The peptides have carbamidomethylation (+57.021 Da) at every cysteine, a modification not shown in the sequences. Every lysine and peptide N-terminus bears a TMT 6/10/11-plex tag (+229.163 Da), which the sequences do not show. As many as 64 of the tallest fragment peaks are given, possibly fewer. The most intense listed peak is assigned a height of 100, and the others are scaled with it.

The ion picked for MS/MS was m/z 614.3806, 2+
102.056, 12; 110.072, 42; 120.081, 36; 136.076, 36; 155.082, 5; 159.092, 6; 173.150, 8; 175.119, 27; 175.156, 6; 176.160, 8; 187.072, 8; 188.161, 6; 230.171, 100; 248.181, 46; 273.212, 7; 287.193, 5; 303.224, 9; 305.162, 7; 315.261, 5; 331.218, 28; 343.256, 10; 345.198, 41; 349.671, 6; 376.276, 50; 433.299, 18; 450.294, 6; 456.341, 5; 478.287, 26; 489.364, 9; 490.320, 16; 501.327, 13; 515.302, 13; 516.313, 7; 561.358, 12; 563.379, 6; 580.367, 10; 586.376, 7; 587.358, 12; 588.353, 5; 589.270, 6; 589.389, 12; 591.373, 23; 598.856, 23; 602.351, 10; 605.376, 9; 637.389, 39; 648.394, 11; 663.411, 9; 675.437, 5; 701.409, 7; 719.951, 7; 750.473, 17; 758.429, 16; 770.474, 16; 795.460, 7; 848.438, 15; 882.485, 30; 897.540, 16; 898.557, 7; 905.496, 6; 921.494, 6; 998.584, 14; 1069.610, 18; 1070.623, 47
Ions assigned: 376.276 is y1 +K, 433.299 is y2 +G, 580.367 is y3 +F, 637.389 is y4 +G, 750.473 is y5 +L, 897.540 is y6 +F, 331.218 is b1 +T, 478.287 is b2 +F, 591.373 is b3 +L, 648.394 is b4 +G, 795.460 is b5 +F, 303.224 is a1, 450.294 is a2, 563.379 is a3, 605.376 is precursor-H2O^2, 120.081 is imm(F), 230.171 is whole tag
Sequence: TFLGFGK
Match confidence: 99%
Calculated mass: 1226.7429 Da
Mass error: +3.1 ppm
Explained intensity: 39%
Cleavages seen: 6 of 6
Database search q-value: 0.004
Protein match: Ubiquitin carboxyl-terminal hydrolase (Usp5, A6ILL7)
Location: 49-55
Organism: Rattus norvegicus
Measured neutral mass: 1226.747 Da

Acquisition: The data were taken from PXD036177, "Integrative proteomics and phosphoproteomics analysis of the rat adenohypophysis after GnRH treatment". Species sampled: Rattus norvegicus. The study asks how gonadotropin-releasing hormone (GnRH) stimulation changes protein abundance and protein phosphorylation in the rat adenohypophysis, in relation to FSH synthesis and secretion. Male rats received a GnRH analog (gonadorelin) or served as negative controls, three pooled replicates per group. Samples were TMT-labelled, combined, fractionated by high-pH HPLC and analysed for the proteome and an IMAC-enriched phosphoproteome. Adenohypophysis lysed in 8 M urea, reduced, alkylated, trypsin digested, TMT labelled, high-pH reverse-phase fractionated, IMAC phosphopeptide enrichment; EASY-nLC 1200 nanoLC coupled to Q Exactive HF-X, DDA, MaxQuant. The protein sample was treated with trypsin for digestion. Frag. method: HCD.